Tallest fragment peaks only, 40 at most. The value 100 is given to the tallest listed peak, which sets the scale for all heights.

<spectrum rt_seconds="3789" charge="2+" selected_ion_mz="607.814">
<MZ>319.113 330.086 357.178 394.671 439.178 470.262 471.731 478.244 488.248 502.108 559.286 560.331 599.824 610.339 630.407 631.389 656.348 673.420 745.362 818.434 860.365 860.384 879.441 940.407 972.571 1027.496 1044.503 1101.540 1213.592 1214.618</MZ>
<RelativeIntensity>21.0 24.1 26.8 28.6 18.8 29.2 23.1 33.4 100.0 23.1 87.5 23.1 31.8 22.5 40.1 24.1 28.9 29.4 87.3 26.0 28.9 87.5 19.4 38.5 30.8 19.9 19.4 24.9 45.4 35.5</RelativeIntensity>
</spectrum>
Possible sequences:
1. IGALDWAPESR 99%
Calculated mass: 1213.6091 Da | Matched intensity: 54% | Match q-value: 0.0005 | Precursor neutral mass: 1213.613 Da | Order taken from the database: A3-L4, P8-R11
Labelled peaks:
488.248 y4
559.286 y5
860.384 y7
745.362 y6
1214.618 precursor
478.244 y8-H2O²⁺
470.262 b5
656.348 b6
357.178 GALD internal
1101.540 y10
1027.496 y9-NH3
1044.503 y9

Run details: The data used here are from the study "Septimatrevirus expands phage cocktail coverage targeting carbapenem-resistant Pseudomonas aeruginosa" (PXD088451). Protease: trypsin. Acquisition instrument: timsTOF HT.